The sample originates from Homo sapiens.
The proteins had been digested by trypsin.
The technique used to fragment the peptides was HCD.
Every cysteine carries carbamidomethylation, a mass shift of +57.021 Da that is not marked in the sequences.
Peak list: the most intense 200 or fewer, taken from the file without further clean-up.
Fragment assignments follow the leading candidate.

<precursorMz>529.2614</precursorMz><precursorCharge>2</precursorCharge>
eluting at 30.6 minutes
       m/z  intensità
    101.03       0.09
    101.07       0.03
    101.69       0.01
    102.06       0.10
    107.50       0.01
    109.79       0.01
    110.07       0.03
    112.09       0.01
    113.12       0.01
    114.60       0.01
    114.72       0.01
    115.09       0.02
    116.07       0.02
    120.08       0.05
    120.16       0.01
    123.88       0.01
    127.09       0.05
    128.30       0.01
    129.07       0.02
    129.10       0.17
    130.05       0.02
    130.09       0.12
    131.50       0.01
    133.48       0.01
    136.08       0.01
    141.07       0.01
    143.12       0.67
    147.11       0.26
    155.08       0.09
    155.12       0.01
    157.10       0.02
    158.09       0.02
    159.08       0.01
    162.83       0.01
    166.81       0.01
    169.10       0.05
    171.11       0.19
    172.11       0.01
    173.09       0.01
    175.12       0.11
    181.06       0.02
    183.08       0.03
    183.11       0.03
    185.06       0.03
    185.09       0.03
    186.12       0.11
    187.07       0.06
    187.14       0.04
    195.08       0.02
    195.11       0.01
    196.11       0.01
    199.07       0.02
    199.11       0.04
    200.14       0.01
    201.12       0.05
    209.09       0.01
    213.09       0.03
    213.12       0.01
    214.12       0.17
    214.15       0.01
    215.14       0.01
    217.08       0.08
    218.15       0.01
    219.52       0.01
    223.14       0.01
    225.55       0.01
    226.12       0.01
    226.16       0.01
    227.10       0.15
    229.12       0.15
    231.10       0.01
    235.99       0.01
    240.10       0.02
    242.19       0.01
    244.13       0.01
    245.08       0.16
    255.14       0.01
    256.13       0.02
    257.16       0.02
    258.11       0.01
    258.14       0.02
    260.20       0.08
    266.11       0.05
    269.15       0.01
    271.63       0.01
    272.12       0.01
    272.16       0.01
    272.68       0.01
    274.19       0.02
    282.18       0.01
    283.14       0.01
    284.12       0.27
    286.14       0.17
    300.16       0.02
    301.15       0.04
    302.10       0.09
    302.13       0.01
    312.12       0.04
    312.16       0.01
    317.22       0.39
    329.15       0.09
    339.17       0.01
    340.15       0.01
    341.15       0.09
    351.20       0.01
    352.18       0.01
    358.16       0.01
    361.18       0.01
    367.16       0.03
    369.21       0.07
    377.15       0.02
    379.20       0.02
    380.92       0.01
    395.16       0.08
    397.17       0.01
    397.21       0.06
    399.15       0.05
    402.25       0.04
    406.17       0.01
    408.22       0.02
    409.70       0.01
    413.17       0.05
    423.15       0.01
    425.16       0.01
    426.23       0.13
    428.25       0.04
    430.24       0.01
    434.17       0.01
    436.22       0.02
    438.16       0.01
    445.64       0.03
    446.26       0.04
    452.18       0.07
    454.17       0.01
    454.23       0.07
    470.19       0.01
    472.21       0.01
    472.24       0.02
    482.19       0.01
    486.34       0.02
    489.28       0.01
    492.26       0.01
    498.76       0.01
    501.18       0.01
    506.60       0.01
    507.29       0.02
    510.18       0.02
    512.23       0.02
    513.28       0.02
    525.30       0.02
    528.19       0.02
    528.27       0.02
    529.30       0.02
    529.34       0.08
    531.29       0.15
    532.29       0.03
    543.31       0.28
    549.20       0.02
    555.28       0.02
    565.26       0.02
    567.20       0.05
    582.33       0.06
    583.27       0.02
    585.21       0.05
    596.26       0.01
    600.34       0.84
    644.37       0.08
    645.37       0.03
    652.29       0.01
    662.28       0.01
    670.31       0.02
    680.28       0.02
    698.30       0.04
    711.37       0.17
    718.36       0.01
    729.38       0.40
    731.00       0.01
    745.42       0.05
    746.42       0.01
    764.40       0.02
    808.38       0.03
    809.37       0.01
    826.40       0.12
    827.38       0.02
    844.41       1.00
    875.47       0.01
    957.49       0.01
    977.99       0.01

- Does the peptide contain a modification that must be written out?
  Yes. The peptide carries the following: carbamylation on the N-terminus.

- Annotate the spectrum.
  147.11 y1, 260.20 y2, 317.22 y3, 446.26 y4, 543.31 y5, 272.16 y5++, 600.34 y6, 729.38 y7, 844.41 y8, 957.49 y9, 101.03 b1, 214.12 b2, 329.15 b3, 129.10 y1-H2O, 130.09 y1-NH3, 242.19 y2-H2O, 428.25 y4-H2O, 525.30 y5-H2O, 582.33 y6-H2O, 711.37 y7-H2O, 826.40 y8-H2O, 827.38 y8-NH3, 186.12 a2, 301.15 a3, 127.09 GP-CO internal, 143.12 GL-CO internal, 155.08 GP internal, 159.08 EG-CO internal, 171.11 GL internal, 187.07 EG internal, 199.11 PE-CO internal, 201.12 ID-CO internal, 209.09 PE-H2O internal, 217.08 DE-CO internal, 227.10 PE internal, 229.12 ID internal, 245.08 DE internal, 266.11 EGP-H2O internal, 284.12 EGP internal, 300.16 EGL internal, 302.10 DEG internal, 341.15 GPEG internal, 397.21 PEGL internal, 399.15 DEGP internal, 413.17 EGPE internal, 102.06 imm(E)

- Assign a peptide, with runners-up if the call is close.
    [Carbamyl]-GIDEGPEGLK, 99%